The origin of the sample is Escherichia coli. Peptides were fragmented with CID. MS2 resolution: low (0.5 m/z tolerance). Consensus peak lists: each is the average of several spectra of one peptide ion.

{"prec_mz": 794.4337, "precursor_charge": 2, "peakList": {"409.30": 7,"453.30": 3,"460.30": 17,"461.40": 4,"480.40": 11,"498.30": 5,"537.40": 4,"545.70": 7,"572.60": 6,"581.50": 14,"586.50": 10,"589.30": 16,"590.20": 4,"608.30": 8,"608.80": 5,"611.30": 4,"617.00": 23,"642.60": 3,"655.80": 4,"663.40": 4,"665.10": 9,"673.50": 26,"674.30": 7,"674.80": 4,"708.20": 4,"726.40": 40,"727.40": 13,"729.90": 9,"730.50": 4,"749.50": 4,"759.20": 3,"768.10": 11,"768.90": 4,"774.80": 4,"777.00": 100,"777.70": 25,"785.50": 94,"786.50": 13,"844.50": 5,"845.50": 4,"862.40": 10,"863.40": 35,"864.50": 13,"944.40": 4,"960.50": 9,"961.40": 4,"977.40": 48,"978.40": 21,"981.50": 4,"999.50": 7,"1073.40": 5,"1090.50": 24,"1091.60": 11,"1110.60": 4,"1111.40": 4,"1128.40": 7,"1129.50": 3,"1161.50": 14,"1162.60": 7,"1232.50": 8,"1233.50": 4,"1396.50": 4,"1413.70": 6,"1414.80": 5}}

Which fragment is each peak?
460.30,y4
589.30,y5 +E
726.40,y6 +H
863.40,y7 +H
977.40,y8 +N
1090.50,y9 +L
545.70,y9^2
1161.50,y10 +A
581.50,y10^2
1232.50,y11 +A
617.00,y11^2
673.50,y12^2 +L
729.90,y13^2 +L
498.30,b5
611.30,b6 +L
862.40,b8 +NH
999.50,b9 +H
1128.40,b10 +E
1413.70,b13 +TAL
960.50,y8-NH3
1073.40,y9-NH3
409.30,b4-H2O
844.50,b8-H2O
981.50,b9-H2O
1110.60,b10-H2O
480.40,y8-H2O^2 or b5-H2O
785.50,prec-H2O^2
461.40,y4 iso1
590.20,y5 iso1
727.40,y6 iso1
864.50,y7 iso1
961.40,y8-NH3 iso1
978.40,y8 iso1
1091.60,y9 iso1
1129.50,b10 iso1
1162.60,y10 iso1
1233.50,y11 iso1
1414.80,b13 iso1

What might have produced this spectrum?
ELLAALNHHETALR
Confidence in the match: 0.99

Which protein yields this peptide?
Porphobilinogen deaminase (hemC, P06983), residues 214 to 227.

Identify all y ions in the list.
y4, y5, y6, y7, y8, y9, y10, y11, y12 and y13.